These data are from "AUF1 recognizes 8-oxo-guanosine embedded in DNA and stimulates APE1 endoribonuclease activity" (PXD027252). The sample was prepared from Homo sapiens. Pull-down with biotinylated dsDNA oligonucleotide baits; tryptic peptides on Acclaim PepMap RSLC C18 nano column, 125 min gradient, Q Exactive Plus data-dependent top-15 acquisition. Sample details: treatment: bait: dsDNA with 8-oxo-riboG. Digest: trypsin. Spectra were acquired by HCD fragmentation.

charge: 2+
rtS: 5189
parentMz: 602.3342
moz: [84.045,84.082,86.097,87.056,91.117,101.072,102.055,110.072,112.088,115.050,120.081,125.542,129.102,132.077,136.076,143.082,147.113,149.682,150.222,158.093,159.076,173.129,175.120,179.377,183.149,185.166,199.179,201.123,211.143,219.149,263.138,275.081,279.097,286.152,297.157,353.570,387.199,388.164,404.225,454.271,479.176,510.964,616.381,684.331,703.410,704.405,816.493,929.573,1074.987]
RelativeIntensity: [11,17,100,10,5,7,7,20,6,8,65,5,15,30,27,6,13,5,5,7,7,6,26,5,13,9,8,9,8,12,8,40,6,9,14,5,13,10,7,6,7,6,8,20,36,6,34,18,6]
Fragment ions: 175.120: y(1), 404.225: y(3), 616.381: y(5), 703.410: y(6), 816.493: y(7), 929.573: y(8), 275.081: b(2), 388.164: b(3), 158.093: y(1)-NH3, 286.152: y(2)-NH3, 387.199: y(3)-NH3, 684.331: b(6)-NH3, 87.056: a(1), 173.129: internal-IS-CO, 201.123: internal-IS, 84.045: imm Q-NH3, 86.097: imm L/I, 101.072: imm Q, 112.088: imm R-NH3
Sequences that fit:
1) NC[+57.0215]IISLVTQR (prob. 99%)
Modified residues: carbamidomethylation on C2
Chemical formula: C50H90N16O16S
Theoretical neutral mass: 1202.6441 Da
Mass error: +8.1 ppm
Intensity explained: 52%
Bonds covered: 6 of 9
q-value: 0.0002
Source protein: Exosome complex component RRP4 (EXOSC2, Q13868)
Taxon: Homo sapiens